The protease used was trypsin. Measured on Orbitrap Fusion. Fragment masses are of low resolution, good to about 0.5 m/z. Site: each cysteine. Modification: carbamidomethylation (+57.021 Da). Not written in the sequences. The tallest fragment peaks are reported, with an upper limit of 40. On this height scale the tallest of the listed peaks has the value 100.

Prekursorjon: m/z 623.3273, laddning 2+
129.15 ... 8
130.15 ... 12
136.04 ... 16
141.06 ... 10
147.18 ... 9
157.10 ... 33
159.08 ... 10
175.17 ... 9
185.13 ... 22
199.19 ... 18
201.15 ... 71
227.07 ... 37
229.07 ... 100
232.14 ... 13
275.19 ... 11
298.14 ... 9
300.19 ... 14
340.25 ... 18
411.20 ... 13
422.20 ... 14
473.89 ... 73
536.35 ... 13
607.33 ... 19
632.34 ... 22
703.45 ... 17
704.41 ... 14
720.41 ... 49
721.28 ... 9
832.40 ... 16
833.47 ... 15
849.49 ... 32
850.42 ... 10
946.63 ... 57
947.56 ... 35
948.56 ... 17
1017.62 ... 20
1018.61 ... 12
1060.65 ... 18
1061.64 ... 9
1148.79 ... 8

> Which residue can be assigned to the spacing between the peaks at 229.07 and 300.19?
That is a gap of 71.12, so it matches alanine (A) (residue mass 71.04).

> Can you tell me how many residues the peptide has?
The peptide is 12 residues long.

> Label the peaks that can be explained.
[(229.07, "b2"), (473.89, "y9++"), (201.15, "a2"), (946.63, "y9"), (720.41, "y7"), (947.56, "y9 13C"), (849.49, "y8"), (1017.62, "y10"), (607.33, "y6"), (703.45, "y7-NH3"), (832.40, "y8-NH3"), (300.19, "b3"), (422.20, "y4"), (536.35, "y5"), (1018.61, "y10 13C"), (130.15, "y1-NH3"), (275.19, "y3"), (850.42, "y8 13C"), (721.28, "y7 13C"), (147.18, "y1"), (129.15, "y1-H2O")]

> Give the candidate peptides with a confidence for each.
1. VEAPELANFGAK (confident)

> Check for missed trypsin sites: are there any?
No, none.

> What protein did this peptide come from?
Serine hydroxymethyltransferase (glyA, A0R2V7), residues 141 to 152.

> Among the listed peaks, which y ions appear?
y1, y3, y4, y5, y6, y7, y8, y9 and y10.